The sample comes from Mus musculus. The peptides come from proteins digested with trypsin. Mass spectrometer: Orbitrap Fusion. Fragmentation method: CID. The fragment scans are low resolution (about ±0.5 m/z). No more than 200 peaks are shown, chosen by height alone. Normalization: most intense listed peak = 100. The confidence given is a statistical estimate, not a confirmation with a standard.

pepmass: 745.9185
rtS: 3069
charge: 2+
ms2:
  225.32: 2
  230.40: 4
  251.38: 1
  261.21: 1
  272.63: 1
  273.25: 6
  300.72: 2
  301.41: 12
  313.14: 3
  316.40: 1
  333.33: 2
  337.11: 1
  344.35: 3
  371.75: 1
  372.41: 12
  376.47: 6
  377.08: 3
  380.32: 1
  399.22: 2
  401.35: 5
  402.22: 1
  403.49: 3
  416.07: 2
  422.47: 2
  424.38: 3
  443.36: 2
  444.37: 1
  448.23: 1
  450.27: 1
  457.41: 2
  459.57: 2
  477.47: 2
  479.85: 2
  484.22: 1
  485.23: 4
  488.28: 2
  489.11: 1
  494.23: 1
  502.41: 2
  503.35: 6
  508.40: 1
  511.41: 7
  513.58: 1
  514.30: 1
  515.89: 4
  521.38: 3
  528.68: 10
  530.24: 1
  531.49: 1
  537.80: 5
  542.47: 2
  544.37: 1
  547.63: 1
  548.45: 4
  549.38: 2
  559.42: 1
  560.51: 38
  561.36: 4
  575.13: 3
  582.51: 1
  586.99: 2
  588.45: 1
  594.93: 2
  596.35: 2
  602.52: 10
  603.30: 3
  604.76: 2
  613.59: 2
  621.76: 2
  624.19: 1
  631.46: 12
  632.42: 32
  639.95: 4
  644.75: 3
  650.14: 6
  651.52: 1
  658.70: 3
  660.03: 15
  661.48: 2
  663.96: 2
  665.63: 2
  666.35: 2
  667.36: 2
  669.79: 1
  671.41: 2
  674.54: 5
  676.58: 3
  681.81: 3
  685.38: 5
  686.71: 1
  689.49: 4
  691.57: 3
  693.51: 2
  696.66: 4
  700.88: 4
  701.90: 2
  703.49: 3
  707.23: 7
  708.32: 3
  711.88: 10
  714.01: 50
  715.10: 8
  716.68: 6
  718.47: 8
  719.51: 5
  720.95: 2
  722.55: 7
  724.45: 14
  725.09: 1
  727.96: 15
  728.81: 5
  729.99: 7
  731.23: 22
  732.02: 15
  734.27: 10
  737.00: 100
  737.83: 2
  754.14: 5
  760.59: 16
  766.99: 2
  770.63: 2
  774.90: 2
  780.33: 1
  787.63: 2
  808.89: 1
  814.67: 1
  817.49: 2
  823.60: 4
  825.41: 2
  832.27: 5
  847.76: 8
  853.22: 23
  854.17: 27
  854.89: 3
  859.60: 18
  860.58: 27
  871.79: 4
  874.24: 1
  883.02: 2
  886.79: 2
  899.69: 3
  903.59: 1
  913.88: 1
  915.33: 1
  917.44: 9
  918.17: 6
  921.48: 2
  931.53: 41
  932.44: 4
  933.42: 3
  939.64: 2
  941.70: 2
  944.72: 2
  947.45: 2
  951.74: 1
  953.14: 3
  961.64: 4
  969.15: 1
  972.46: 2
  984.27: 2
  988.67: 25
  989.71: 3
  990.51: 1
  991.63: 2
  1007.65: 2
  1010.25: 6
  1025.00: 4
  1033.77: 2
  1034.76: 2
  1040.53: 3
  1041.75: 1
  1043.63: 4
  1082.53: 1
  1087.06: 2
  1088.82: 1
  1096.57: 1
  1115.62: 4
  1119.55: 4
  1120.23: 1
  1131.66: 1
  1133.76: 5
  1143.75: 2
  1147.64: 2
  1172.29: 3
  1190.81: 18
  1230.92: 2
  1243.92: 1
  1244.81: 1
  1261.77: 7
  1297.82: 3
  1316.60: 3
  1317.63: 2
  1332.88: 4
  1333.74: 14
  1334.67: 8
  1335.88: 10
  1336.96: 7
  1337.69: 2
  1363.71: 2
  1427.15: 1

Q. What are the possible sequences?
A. [TMT6plex]-AAMEVEAPSK[TMT6plex] (confident)

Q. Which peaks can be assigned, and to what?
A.
737.00	prec-H2O^2
931.53	b_7
560.51	y_3
632.42	b_4
860.58	b_6
988.67	y_7
1190.81	y_9
859.60	y_6
760.59	y_5
631.46	y_4
301.41	b_1
372.41	b_2
503.35	b_3
273.25	a_1
376.47	y_1
561.36	y_3+i
1115.62	b_9
932.44	b_7+i
344.35	a_2
703.49	a_5
989.71	y_7+i
613.59	y_4-H2O